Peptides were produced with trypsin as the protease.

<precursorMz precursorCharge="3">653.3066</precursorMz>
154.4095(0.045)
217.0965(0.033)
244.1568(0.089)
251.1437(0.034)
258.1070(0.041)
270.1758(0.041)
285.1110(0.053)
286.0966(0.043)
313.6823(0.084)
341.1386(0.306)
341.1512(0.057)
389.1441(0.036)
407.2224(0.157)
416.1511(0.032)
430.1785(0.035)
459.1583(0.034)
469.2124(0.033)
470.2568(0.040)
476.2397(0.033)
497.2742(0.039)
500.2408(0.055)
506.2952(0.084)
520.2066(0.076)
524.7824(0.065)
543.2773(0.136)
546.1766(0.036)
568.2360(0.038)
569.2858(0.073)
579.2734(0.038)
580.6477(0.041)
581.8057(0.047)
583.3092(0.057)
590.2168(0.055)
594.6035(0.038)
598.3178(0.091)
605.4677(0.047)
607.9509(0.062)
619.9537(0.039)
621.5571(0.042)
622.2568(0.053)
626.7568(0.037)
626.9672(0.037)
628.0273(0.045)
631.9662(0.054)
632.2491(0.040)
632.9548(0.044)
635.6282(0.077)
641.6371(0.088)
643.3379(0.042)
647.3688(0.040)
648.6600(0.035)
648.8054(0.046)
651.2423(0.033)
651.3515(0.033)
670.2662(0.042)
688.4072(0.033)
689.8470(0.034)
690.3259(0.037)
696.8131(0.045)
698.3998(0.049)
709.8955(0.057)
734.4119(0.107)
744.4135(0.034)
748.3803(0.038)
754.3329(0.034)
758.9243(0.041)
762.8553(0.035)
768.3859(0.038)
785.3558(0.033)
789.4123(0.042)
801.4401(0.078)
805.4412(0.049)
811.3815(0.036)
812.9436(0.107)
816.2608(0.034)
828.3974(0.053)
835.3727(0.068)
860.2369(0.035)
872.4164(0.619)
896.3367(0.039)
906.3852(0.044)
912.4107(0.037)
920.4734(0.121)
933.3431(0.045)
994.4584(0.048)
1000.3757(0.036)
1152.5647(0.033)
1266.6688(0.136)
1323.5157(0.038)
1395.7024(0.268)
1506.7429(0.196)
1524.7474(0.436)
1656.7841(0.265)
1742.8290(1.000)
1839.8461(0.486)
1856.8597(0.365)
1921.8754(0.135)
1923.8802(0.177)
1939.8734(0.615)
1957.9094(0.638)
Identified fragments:
407.2224	y3 +YPK
506.2952	y4 +V
734.4119	y6 +DI
805.4412	y7 +A
920.4734	y8 +D
524.7824	y9^2 +K
598.3178	y10^2 +F
1266.6688	y11 +A
1395.7024	y12 +E
1524.7474	y13 +E
828.3974	y14^2 +M
1742.8290	y15 +S
1856.8597	y16 +N
670.2662	b12^2
689.8470	y12-NH3^2
1506.7429	y13-H2O
1839.8461	y16-NH3
286.0966	b3-NH3
416.1511	b4-H2O
546.1766	b5-NH3
568.2360	b10-H2O^2
1957.9094	precursor
Rank 1: TNSMEEAFKDADIVYPK - confident
Modified residues: none | Molecular formula: C86H132N20O30S | Monoisotopic mass: 1956.9139 Da | Mass error: -8.1 ppm | Intensity explained: 45% | Cleavages seen: 14 of 16 | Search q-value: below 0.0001 | Observed mass: 1956.898 Da | Stretches of unproven order: Y15-K17